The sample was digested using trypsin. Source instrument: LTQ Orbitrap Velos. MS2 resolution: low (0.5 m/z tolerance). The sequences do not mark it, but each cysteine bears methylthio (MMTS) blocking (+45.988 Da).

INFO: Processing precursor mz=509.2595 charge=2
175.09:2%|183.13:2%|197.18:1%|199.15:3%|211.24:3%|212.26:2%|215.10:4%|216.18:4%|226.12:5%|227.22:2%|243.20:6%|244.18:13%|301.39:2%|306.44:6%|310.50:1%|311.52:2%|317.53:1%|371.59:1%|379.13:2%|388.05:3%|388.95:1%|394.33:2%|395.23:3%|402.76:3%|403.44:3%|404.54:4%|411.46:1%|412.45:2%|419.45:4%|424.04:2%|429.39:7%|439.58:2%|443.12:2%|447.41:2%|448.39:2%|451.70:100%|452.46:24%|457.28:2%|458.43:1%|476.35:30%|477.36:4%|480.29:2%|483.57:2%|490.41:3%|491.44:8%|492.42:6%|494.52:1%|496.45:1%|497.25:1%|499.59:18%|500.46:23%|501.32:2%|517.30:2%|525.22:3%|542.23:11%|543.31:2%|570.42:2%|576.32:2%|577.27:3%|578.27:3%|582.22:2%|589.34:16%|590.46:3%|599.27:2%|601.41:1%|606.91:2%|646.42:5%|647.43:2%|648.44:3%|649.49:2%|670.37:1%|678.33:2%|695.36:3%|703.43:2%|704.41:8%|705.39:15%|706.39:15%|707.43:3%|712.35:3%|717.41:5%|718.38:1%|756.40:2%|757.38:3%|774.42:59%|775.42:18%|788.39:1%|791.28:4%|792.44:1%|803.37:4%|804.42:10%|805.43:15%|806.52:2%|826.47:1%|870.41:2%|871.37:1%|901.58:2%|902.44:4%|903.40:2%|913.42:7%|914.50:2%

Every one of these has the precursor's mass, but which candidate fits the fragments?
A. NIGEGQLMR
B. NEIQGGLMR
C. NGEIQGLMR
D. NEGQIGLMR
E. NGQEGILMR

The answer is D. Match counts for b and y ions: 8 for A, 12 for B, 12 for C, 16 for D and 11 for E.

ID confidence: very high, 99%
Ion assignments: [(216.18, "a2"), (226.12, "b2-H2O"), (244.18, "b2"), (476.35, "y4"), (477.36, "y4 iso1"), (500.46, "p-H2O²⁺"), (525.22, "b5-NH3"), (542.23, "b5"), (543.31, "b5 iso1"), (589.34, "y5"), (590.46, "y5 iso1"), (695.36, "b7-NH3"), (712.35, "b7"), (717.41, "y6"), (718.38, "y6 iso1"), (774.42, "y7"), (775.42, "y7 iso1")]